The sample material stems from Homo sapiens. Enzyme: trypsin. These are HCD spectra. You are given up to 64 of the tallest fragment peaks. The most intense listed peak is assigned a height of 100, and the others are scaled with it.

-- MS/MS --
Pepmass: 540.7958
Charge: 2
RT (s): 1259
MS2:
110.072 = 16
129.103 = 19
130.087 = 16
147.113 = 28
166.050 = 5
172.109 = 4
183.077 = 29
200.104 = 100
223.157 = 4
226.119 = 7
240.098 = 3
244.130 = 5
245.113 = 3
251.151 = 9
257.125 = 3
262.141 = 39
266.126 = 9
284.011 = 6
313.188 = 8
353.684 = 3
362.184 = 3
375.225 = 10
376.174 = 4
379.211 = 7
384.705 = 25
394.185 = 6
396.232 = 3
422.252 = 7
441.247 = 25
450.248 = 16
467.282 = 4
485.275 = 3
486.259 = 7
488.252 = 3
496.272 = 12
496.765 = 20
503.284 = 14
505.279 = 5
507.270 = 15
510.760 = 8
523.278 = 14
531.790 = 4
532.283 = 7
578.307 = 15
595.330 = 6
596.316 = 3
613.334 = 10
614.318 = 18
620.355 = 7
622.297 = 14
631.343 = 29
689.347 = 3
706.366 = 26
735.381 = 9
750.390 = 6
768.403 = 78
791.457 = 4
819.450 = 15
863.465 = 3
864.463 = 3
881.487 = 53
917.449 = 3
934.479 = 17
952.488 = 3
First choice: AQIHQQIDK
Confidence in the match: confident
Mods: none; Chemical formula: C46H77N15O15; Explained intensity: 87%; Cleavages seen: 8 of 8; Species: Homo sapiens; Neutral mass: 1079.577 Da
Ions assigned:
Imm-H 110.072
y1-H2O 129.103
y1-NH3 130.087
y1 147.113
a2 172.109
b2-NH3 183.077
b2 200.104
int(IH-CO) 223.157
y2-H2O 244.130
y2-NH3 245.113
int(IH) 251.151
int(QQ) 257.125
y2 262.141
int(HQ) 266.126
b3 313.188
b6(2+) 353.684
y3 375.225
int(QIH) 379.211
y6(2+) 384.705
int(HQQ) 394.185
a4 422.252
y7(2+) 441.247
b4 450.248
y4-H2O 485.275
y4-NH3 486.259
y8-H2O(2+) 496.272
y8-NH3(2+) 496.765
y4 503.284
y8(2+) 505.279
int(QIHQ) 507.270
precursor-H2O(2+) 531.790
precursor-NH3(2+) 532.283
b5 578.307
y5-H2O 613.334
y5-NH3 614.318
y5 631.343
b6 706.366
y6-H2O 750.390
y6 768.403
a7 791.457
b7 819.450
y7-NH3 864.463
y7 881.487
b8-NH3 917.449
b8 934.479